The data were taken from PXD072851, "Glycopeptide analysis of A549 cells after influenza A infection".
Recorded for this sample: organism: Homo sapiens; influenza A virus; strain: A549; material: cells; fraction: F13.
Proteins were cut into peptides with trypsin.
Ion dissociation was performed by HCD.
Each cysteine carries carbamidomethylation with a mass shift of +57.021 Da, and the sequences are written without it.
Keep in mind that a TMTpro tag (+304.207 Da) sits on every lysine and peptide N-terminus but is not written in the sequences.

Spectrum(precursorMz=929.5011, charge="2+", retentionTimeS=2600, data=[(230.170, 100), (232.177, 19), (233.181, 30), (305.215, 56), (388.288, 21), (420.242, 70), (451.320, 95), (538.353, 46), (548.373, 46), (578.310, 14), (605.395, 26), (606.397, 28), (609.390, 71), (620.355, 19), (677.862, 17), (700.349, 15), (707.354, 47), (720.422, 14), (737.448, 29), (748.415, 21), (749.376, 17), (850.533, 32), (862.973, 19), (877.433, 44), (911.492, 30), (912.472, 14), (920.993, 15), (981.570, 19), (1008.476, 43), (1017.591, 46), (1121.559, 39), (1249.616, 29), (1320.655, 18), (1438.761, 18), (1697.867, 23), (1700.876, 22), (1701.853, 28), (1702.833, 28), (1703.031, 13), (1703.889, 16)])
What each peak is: 451.320 y1 | 538.353 y2 | 609.390 y3 | 737.448 y4 | 850.533 y5 | 981.570 y6 | 1438.761 y11 | 420.242 b1 | 578.310 b3 | 749.376 b5 | 877.433 b6 | 1008.476 b7 | 1121.559 b8 | 1249.616 b9 | 1320.655 b10 | 720.422 y4-NH3 | 920.993 precursor-NH3(2+) | 305.215 cleaved tag
Top candidate: DGTGNQMLQASK [99%]
PTMs: only the fixed ones
Molecular formula: C65[13C]14H134N18[15N]4O26S
Precursor mass error: -1.9 ppm
Matched intensity: 52%
Neutral mass: 1856.988 Da